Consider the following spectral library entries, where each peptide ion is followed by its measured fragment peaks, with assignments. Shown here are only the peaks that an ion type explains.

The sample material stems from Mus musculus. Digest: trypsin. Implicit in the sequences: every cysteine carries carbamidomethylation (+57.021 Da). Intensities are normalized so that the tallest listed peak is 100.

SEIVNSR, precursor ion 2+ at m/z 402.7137
102.055 / 24 "imm(E)"
112.087 / 8 "imm(R-17)"
158.092 / 14 "y1-17"
175.119 / 79 "y1"
189.087 / 63 "a2"
217.082 / 59 "b2"
245.123 / 5 "y2-17"
262.151 / 5 "y2"
359.165 / 8 "y3-17"
376.194 / 38 "y3"
475.262 / 81 "y4"
588.346 / 100 "y5"
699.379 / 5 "y6-18"
Estimated confidence: 99%